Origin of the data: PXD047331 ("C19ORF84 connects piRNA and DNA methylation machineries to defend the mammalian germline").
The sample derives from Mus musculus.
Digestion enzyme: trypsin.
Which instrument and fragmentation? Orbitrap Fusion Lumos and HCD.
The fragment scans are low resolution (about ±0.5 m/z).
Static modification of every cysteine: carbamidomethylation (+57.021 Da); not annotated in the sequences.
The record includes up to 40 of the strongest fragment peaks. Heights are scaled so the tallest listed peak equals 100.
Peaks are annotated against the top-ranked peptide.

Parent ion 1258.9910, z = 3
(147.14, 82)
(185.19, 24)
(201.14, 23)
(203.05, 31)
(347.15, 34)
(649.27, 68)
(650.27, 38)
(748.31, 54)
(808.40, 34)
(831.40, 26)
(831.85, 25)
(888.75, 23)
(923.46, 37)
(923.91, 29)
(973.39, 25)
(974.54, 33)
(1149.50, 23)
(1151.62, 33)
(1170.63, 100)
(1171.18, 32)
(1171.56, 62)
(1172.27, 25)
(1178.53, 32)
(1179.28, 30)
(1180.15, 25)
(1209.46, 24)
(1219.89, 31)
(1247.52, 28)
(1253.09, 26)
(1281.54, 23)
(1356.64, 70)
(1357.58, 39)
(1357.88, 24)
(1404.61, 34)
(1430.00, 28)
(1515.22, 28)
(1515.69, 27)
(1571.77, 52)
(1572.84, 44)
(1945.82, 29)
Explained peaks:
147.14  y(1)
649.27  y(7)
748.31  y(8)
808.40  b(7)
831.40  b(15)++
923.46  b(17)++
973.39  b(18)++
974.54  y(10)
1170.63  y(12)
1178.53  b(11)
1253.09  precursor-H2O+++
1356.64  y(14)
1357.58  y(14) isotope
1404.61  b(13)
1515.69  b(14)-H2O
1571.77  y(16)
1572.84  y(16) isotope
Plausible peptides:
1) CTFAATRPSSVLLEQLAVCVSQGEPVLLVGETGTGK	probable, 90%
Mods: only the fixed ones | Monoisotopic mass: 3773.9332 Da | Matched intensity: 54% | Bonds covered: 13 of 35 | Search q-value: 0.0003 | Source protein: Midasin (Mdn1, A2ANY6) | Species: Mus musculus | Order not shown by the fragments: C1-R7, P8-V11, E14-Q15, L16-A17, C19-V20, S21-Q22, G23-E24, P25-V26, G30-G35